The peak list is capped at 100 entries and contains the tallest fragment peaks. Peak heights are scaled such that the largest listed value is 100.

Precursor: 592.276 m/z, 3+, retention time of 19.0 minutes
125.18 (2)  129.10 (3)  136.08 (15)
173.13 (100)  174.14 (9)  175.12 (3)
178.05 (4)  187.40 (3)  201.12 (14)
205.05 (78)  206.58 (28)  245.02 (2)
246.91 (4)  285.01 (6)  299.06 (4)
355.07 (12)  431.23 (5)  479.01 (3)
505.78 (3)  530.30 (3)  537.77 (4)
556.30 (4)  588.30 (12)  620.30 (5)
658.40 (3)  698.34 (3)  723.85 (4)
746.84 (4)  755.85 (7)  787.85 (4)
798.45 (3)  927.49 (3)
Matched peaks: 175.12 y1; 431.23 y3; 530.30 y4; 658.40 y5; 620.30 y10^2+; 787.85 y13^2+; 201.12 b2; 798.45 y7-CH4SO; 588.30 y10-CH4SO^2+; 755.85 y13-CH4SO^2+; 173.13 a2; 136.08 Imm-Y
Sequence: SIDGYTM[Oxidation]EGM[Oxidation]KVQQR
How sure: probable, 90%
Lower-ranked matches: nothing close
Cleavages seen: 6 of 14
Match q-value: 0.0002
Residues whose order the peaks leave open: S1-I2, D3-Y5, T6-M10

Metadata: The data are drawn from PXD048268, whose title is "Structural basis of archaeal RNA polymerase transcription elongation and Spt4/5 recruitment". Sample origin: Pyrococcus furiosus. His-tag pulldown on MagneHis beads from lysed cells, acetone precipitation, SDS-PAGE with 23 gel slices, in-gel trypsin digestion, C18 nanoLC, Q Exactive HF DDA Top30; Mascot-merged results per lane. Sample conditions: strain: HisOnly; material: His-tag affinity eluate from cell lysate; genotype: plasmid expressing 6xHis-tag only; treatment: pulldown bait: His-tag only (control); time: 12 hours growth; medium: half-strength SME with yeast extract, peptone, pyruvate; setting: 95 °C, anaerobic. The proteins were cleaved with trypsin. Instrument = Q Exactive HF.